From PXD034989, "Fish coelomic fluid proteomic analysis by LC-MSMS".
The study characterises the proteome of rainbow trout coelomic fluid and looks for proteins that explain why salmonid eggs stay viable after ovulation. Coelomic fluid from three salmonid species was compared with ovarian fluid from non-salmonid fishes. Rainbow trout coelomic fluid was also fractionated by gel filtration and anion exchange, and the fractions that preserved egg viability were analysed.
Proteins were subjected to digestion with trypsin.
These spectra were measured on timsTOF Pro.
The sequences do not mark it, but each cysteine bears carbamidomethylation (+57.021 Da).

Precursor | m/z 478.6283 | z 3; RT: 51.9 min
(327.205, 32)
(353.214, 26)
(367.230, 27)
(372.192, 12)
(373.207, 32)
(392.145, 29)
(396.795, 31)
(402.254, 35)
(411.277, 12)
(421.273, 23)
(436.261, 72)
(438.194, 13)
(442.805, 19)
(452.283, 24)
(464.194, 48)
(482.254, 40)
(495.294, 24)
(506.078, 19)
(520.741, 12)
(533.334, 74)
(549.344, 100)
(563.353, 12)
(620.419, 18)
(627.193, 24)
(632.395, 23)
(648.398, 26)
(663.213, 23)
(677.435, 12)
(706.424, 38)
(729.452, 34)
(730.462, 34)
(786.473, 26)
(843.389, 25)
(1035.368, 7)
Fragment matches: 533.334 y_5+ | 632.395 y_6+ | 729.452 y_7+ | 786.473 y_8+ | 436.261 b_4+ | 549.344 b_5+ | 648.398 b_6+ | 353.214 b_7++ | 373.207 internal VSSV | 563.353 internal PLVGPV
Suggested sequence: [-17.0265]-QVKPLVGPVSSVLK
ID confidence: very likely, 90%
Modifications: cyclisation to pyroglutamate on the N-terminus | Formula: C67H116N16O18 | Theoretical neutral mass: 1432.8654 Da | Error: -1.6 ppm | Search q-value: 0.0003 | Precursor neutral mass: 1432.863 Da | Order taken from the database: Q1-P4, S10-K14